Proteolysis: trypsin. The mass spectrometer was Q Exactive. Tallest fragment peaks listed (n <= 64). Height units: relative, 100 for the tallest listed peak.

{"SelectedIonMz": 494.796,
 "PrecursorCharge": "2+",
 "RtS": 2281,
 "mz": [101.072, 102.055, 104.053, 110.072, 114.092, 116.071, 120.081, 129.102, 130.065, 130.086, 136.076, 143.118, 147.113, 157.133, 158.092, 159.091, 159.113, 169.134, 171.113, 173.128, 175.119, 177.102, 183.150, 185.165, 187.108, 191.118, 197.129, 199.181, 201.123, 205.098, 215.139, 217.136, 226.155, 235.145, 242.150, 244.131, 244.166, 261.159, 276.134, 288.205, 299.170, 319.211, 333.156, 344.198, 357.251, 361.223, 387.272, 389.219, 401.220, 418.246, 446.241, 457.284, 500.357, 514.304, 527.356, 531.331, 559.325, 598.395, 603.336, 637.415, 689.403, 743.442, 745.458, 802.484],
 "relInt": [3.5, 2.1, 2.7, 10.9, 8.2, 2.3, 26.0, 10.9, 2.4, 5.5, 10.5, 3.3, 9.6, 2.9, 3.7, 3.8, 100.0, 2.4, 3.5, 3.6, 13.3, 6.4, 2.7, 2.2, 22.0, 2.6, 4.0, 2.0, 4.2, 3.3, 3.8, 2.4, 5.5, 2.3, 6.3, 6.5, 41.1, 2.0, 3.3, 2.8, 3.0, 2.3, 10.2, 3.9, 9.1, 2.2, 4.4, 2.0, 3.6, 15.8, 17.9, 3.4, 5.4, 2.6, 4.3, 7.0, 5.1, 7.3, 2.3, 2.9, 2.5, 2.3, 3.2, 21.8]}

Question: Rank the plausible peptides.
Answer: SVGFAGIIPK, probability 0.99

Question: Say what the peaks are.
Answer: 120.081 imm F; 129.102 y1-H2O; 130.086 y1-NH3; 143.118 GI-CO internal; 147.113 y1; 159.113 a2; 171.113 GI internal; 177.102 GF-CO internal; 187.108 b2; 205.098 GF internal; 226.155 y2-H2O; 242.150 AGI internal; 244.131 b3; 244.166 y2; 276.134 GFA internal; 333.156 GFAG internal; 357.251 y3; 389.219 FAGI internal; 527.356 y5; 598.395 y6; 745.458 y7; 802.484 y8